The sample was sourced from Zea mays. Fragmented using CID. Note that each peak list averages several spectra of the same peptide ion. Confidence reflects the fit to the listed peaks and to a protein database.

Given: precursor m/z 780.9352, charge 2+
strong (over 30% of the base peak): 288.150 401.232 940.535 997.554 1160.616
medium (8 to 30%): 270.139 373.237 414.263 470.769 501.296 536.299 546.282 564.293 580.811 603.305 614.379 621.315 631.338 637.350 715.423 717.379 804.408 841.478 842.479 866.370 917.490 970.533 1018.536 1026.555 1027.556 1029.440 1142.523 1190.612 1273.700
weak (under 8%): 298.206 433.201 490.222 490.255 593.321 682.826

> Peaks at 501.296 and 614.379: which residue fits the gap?
The residue mass of leucine or isoleucine (L/I) is 113.084, which matches the gap of 113.083.

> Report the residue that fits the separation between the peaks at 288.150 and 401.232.
The gap equals 113.082 and corresponds to leucine or isoleucine (L/I), which has a residue mass of 113.084.

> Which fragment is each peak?
414.263 (y(4)) | 501.296 (y(5) +S) | 614.379 (y(6) +I) | 715.423 (y(7) +T) | 940.535 (y(9) +PQ) | 470.769 (y(9)^2) | 997.554 (y(10) +G) | 1160.616 (y(11) +Y) | 580.811 (y(11)^2) | 1273.700 (y(12) +I) | 637.350 (y(12)^2) | 288.150 (b(3) +SSI) | 401.232 (b(4) +I) | 564.293 (b(5) +Y) | 621.315 (b(6) +G) | 270.139 (b(3)-H2O) | 546.282 (b(5)-H2O) | 603.305 (b(6)-H2O) | 373.237 (a(4)) | 536.299 (a(5)) | 593.321 (a(6))

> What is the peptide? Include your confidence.
SSIIYGPQTISPVAK [firm]

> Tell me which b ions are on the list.
b3, b4, b5 and b6.

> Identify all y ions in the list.
y4, y5, y6, y7, y9, y10, y11 and y12.